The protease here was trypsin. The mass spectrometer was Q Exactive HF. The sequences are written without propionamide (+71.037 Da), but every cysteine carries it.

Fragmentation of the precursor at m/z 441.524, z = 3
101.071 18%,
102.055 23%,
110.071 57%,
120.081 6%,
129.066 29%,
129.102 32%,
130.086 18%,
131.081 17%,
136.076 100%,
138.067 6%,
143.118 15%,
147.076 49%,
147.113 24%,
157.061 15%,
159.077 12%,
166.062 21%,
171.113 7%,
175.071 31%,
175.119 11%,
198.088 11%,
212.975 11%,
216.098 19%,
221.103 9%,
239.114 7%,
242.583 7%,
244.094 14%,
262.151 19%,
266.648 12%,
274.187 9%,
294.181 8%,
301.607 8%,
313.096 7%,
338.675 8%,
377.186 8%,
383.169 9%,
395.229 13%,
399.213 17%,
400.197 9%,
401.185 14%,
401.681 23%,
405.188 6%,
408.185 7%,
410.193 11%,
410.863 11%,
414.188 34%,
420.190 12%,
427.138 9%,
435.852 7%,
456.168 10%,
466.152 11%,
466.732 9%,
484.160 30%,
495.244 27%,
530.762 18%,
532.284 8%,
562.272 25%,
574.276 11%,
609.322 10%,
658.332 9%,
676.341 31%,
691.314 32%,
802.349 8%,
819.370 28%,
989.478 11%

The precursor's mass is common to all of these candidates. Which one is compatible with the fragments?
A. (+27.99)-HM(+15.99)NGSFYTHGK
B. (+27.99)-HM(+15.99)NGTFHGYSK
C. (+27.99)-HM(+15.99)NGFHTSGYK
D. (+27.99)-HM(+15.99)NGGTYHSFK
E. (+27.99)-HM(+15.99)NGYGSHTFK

(+27.99)-HM(+15.99)NGYGSHTFK, choice E.

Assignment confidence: good
Ion assignments: 147.11 y(1), 294.18 y(2), 395.23 y(3), 532.28 y(4), 266.65 y(4)(2+), 676.34 y(6), 338.68 y(6)(2+), 166.06 b(1), 313.10 b(2), 427.14 b(3), 484.16 b(4), 242.58 b(4)(2+), 129.10 y(1)-H2O, 130.09 y(1)-NH3, 658.33 y(6)-H2O, 466.15 b(4)-H2O, 138.07 a(1), 456.17 a(4), 420.19 precursor-CH4SO(3+), 435.85 precursor-NH3(3+), 383.17 int GSHT, 110.07 immonium H, 120.08 immonium F, 136.08 immonium Y